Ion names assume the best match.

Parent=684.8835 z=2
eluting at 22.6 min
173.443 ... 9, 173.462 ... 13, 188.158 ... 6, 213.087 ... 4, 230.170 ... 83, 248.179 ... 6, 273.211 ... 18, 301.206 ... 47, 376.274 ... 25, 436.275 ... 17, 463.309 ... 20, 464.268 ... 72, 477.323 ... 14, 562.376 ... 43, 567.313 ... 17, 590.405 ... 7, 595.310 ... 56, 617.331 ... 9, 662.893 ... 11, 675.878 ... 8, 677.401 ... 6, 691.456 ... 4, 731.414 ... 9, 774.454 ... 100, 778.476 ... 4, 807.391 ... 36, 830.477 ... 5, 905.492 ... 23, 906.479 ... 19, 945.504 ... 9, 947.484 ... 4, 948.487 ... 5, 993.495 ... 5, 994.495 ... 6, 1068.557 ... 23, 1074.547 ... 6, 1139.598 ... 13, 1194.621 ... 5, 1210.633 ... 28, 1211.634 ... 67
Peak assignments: y1 +K[TMT6plex] 376.274 | y2 +S 463.309 | y3 +V 562.376 | y4 +D 677.401 | y5 +P 774.454 | y6 +M 905.492 | y7 +Y 1068.557 | b1 +[TMT6plex]-A 301.206 | b2 +Y 464.268 | b3 +M 595.310 | b5 +PD 807.391 | b7 +VS 993.495 | a1 273.211 | a2 436.275 | a3 567.313 | parent-18^2 675.878 | int. PD 213.087 | whole tag 230.170 | b7 iso1 994.495
Proposed sequence: [TMT6plex]-AYMPDVSK[TMT6plex] (0.99)
Mods: a TMT 6/10/11-plex tag on the N-terminus and a TMT 6/10/11-plex tag on K8 | Elemental formula: C56[13C]8H103N11[15N]2O17S | Mass error: -0.0 ppm | Matched intensity: 71% | Observed mass: 1367.752 Da | Residues the ladder does not order: none

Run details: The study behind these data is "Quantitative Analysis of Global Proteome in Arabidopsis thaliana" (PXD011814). Source organism: Arabidopsis thaliana. Sample conditions: material: seedling. The protein sample was treated with trypsin for digestion. Fragmentation: HCD; instrument: Q Exactive.